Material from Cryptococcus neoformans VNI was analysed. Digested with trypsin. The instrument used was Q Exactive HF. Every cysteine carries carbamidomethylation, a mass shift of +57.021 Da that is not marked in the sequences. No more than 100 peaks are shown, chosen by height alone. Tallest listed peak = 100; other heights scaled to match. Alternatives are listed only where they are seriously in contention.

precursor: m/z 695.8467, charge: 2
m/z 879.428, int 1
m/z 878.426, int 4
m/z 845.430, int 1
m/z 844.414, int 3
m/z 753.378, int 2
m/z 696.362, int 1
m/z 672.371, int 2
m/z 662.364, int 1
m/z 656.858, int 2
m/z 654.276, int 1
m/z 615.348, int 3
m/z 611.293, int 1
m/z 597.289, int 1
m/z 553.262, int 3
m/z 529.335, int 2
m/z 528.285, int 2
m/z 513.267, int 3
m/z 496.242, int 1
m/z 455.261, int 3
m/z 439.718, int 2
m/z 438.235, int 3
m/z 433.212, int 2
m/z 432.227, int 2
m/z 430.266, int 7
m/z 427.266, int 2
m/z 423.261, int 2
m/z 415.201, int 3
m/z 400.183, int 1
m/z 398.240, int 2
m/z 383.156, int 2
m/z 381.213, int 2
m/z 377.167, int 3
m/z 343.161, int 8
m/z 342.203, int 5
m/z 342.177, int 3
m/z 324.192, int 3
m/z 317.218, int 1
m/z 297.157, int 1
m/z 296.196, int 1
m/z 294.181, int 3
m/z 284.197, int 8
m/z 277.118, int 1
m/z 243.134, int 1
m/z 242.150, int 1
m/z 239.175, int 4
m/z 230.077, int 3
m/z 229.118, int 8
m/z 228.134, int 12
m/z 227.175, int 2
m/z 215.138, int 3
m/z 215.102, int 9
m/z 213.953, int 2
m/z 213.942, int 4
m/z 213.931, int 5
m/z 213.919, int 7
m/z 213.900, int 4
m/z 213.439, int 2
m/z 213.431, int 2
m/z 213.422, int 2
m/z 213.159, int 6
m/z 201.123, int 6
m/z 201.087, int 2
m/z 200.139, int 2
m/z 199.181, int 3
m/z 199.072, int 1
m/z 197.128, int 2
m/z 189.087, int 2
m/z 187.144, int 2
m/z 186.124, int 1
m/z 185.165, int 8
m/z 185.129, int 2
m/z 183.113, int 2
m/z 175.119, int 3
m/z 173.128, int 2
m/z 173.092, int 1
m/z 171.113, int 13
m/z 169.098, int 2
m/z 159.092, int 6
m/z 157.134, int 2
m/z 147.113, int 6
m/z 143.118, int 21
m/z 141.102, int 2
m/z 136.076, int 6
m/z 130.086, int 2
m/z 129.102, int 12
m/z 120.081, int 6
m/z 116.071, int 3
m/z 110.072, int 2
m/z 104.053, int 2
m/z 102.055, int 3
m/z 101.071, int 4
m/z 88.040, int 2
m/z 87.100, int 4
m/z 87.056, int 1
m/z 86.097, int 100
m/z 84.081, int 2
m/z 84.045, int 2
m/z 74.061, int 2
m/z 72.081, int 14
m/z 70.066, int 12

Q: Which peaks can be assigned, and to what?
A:
147.113 y1
294.181 y2
381.213 y3
438.235 y4
553.262 y5
878.426 y8
439.718 y8^2
171.113 b2
284.197 b3
398.240 b4
513.267 b5
129.102 y1-18
130.086 y1-17
496.242 b5-17
143.118 a2
199.181 int LI-28
200.139 int IN-28
201.123 int DI-28
227.175 int LI
228.134 int IN
229.118 int DI
230.077 int ND
343.161 int IND
70.066 imm. P
84.081 imm. K-17
86.097 imm. L/I
87.056 imm. N
88.040 imm. D
120.081 imm. F
87.100 imm. L/I+i
879.428 y8+i

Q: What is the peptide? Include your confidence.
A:
#1 GLINDPDIDGSFK (0.99)